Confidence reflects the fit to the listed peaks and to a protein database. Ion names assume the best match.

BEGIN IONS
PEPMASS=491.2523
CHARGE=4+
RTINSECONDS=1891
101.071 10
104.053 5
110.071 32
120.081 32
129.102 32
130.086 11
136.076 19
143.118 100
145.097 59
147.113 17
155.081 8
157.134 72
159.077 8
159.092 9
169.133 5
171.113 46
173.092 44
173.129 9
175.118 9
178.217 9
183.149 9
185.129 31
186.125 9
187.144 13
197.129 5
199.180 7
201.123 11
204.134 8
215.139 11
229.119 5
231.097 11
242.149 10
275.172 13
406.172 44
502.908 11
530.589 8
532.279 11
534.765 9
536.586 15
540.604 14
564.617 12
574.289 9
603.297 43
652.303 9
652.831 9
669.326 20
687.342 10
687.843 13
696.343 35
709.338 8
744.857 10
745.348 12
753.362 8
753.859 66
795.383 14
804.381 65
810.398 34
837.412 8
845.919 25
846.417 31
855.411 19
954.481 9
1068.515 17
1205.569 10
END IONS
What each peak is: 147.113 y1 | 204.134 y2 | 275.172 y3 | 532.279 y5 | 669.326 y6 | 855.411 y7 | 954.481 y8 | 1068.515 y9 | 534.765 y9^2 | 1205.569 y10 | 603.297 y10^2 | 652.831 y11^2 | 696.343 y12^2 | 753.859 y13^2 | 502.908 y13^3 | 804.381 y14^2 | 536.586 y14^3 | 574.289 y15^3 | 171.113 b2 | 242.149 b3 | 129.102 y1-18 | 130.086 y1-17 | 186.125 y2-18 | 652.303 y6-17 | 687.342 y12-18^2 | 744.857 y13-18^2 | 745.348 y13-17^2 | 795.383 y14-18^2 | 143.118 a2 | 157.134 int AL-28 | 185.129 int AL | 187.144 int LT-28 | 197.129 int LT-18 | 215.139 int LT | 101.071 imm. Q | 110.071 imm. H | 159.092 imm. W | 687.843 y12-18^2+i
Leading candidate: AVALTDSVHNVWHQEAGK
Estimated confidence: 99%
Modifications: none | Elemental formula: C86H132N26O27 | Calculated monoisotopic mass: 1960.9755 Da | Mass error: +2.3 ppm | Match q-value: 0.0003 | Specificity: one end was not made by the enzyme

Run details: Experimental condition: run type: standard; material: synthetic tryptic peptide pool. Precursors were fragmented using HCD; instrument: Orbitrap Fusion ETD. These are synthetic peptides, not a digest.